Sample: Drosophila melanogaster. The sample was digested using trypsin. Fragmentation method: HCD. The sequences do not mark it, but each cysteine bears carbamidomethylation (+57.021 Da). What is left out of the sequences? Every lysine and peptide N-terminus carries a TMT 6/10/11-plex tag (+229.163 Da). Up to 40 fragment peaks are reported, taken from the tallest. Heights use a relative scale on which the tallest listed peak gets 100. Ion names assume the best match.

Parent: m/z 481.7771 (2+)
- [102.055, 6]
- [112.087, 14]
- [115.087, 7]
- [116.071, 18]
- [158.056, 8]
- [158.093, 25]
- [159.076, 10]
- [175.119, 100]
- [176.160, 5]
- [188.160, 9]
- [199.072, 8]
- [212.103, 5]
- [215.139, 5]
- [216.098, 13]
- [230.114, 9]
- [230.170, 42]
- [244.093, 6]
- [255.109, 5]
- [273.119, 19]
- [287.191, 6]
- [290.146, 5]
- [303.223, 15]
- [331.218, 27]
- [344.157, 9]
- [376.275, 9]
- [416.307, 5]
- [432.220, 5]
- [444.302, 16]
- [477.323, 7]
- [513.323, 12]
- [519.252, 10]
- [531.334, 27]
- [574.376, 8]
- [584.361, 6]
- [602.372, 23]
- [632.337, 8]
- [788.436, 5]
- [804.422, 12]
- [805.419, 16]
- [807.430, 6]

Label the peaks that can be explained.
175.12 [y1] | 230.17 [whole tag] | 331.22 [b1] | 531.33 [b3] | 158.09 [y1-NH3] | 602.37 [b4] | 273.12 [y2-NH3] | 444.30 [b2] | 303.22 [a1] | 112.09 [immonium R-NH3] | 513.32 [b3-H2O] | 159.08 [SA internal] | 519.25 [y5] | 344.16 [y3-NH3] | 230.11 [SAA internal] | 574.38 [a4] | 632.34 [y6] | 584.36 [b4-H2O] | 290.15 [y2] | 212.10 [SAA-H2O internal] | 416.31 [a2] | 432.22 [y4] | 788.44 [b6]

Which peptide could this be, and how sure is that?
* TISAADR (secure)

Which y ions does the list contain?
y1, y2, y4, y5 and y6.